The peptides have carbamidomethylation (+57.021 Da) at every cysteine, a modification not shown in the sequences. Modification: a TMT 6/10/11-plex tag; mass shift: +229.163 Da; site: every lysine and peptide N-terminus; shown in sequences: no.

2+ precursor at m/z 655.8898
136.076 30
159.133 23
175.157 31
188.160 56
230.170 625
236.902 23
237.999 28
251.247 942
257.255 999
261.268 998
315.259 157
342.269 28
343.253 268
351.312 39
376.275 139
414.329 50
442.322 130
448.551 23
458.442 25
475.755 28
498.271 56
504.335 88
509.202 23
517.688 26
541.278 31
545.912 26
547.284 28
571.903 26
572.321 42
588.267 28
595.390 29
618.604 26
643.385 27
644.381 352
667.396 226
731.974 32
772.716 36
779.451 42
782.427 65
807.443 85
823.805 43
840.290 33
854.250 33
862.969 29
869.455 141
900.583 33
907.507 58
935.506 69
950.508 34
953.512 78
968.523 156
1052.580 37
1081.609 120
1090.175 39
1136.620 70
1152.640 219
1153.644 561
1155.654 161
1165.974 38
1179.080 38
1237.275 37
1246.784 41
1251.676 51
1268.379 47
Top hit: LVSDYQK
How sure: 0.99
Calculated monoisotopic mass: 1309.7647 Da
Share of listed intensity explained: 34%
Bonds covered: 6 of 6
Source protein: Staphylococcal nuclease domain-containing protein 1 (MGAL_10B092222A, A0A8B6CGD1)
Protein's organism: Mytilus galloprovincialis
Measured neutral mass: 1309.765 Da
Fragment annotation: 230.170 cleaved tag, 644.381 b4, 343.253 b1, 667.396 y3, 315.259 a1, 968.523 y6, 869.455 y5, 376.275 y1, 442.322 b2, 504.335 y2, 807.443 b5, 935.506 b6, 782.427 y4, 907.507 a6, 414.329 a2, 779.451 a5, 950.508 y6-H2O, 136.076 imm(Y)

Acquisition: The sample under study is from Mytilus galloprovincialis. Cleaved with trypsin. Instrument for these spectra: LTQ Orbitrap Elite.